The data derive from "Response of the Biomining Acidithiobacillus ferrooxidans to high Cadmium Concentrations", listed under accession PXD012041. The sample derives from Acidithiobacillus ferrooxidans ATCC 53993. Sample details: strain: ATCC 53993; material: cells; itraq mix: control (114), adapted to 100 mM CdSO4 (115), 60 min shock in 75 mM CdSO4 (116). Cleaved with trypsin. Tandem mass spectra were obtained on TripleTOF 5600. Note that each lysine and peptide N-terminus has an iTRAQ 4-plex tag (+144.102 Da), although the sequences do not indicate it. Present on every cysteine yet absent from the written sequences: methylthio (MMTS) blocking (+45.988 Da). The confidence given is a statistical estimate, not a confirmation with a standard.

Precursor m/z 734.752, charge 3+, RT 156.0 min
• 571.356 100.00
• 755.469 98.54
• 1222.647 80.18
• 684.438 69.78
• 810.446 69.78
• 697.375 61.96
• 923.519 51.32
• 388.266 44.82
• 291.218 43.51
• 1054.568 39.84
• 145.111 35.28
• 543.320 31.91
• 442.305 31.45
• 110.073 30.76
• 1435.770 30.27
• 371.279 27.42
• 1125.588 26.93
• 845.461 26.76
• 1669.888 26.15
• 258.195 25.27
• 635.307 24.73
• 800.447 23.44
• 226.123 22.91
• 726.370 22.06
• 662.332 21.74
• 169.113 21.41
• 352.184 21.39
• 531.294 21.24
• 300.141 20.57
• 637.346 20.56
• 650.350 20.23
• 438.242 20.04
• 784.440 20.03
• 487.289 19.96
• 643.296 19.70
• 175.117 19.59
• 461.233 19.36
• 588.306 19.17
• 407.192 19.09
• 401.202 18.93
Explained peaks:
y1 +R: 175.117
y7: 697.375
y8 +I: 810.446
y10 +MI: 1054.568
b1 +L: 258.195
b2 +I: 371.279
b4 +AE: 571.356
b5 +L: 684.438
b6 +A: 755.469
H immonium: 110.073
ID: LIAELAPQPAMIIGTLGHGR
Confidence: high
Other candidates: none
Elemental formula: C96[13C]3H168N27[15N]O26S; Theoretical neutral mass: 2201.2476 Da; Bonds covered: 9 of 19; Species: Acidithiobacillus ferrooxidans; Observed mass: 2201.234 Da; Stretches of unproven order: A3-E4, P7-A10, M11-I12, G14-G19